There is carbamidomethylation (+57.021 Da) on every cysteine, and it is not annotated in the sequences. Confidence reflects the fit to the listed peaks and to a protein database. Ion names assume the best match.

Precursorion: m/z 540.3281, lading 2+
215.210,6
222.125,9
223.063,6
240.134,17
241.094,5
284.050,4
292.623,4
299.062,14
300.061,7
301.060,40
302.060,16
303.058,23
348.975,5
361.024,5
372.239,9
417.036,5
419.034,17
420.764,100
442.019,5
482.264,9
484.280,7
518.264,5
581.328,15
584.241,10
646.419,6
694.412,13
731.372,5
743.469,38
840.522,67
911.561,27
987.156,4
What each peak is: [(646.42, "y5"), (743.47, "y6 +P"), (372.24, "y6^2+"), (840.52, "y7 +P"), (420.76, "y7^2+"), (911.56, "y8 +A"), (240.13, "b3 +APA"), (222.13, "b3-H2O"), (482.26, "int(PPSK[+72.0211])"), (484.28, "int(PSK[+72.0211]V)"), (581.33, "int(PPSK[+72.0211]V)"), (694.41, "int(PPSK[+72.0211]VI)")]
Best candidate: APAPPSK[+72.0211]VIK
Estimated probability: 35%

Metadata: The material is from Homo sapiens. HepG2 cell lysates were digested in solution with trypsin. Peptides were enriched with pan anti-Kla or pan anti-Kac antibody beads in NETN buffer, eluted with 0.1% TFA, and analysed label-free on a Q Exactive HF. Experimental condition: strain: HepG2; material: cells; health: hepatoblastoma; genotype: SIRT1 knockout; extract: lysine lactylation peptide enrichment (pan anti-Kla). The proteins had been digested by trypsin. Tandem mass spectra were obtained on Q Exactive HF by means of HCD fragmentation.